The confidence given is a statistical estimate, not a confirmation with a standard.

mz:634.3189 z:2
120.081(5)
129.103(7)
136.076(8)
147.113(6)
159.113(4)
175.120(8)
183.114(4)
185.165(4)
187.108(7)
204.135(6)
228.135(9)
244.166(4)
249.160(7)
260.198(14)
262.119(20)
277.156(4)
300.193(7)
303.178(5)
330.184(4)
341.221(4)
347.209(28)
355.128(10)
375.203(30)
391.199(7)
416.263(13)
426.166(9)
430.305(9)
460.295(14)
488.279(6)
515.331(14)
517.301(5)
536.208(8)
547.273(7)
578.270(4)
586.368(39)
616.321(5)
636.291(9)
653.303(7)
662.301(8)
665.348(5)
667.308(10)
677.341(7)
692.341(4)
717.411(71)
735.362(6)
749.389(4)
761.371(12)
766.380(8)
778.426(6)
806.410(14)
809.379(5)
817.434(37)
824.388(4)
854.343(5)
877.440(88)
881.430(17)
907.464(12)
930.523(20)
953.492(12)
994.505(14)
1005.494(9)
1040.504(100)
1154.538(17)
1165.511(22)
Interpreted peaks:
mz,ion
175.120,y1
303.178,y3
416.263,y4
515.331,y5
586.368,y6
717.411,y7
877.440,y8
1040.504,y9
1154.538,y10
228.135,b2
391.199,b3
341.221,internal VLAG
136.076,imm(Y)
Call: LNYC[Carbamidomethyl]MAVLAGR, confident
Chemical formula: C54H90N16O15S2; Precursor error: +1.5 ppm; Bonds covered: 9 of 10

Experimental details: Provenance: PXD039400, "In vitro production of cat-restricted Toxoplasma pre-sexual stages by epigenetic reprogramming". The study's record names Homo sapiens and Toxoplasma gondii RH. The sample: strain: RH AP2XII-1 mAID / AP2XI-2 mAID; material: infected human foreskin fibroblast cells; genotype: AP2XII-1 and AP2XI-2 conditional double knockdown (auxin-inducible degron); treatment: indole-3-acetic acid (AP2 depletion); time: 48 h; medium: DMEM with 10% fetal bovine serum. Peptides were generated by digestion with trypsin. MS used: Q Exactive HF.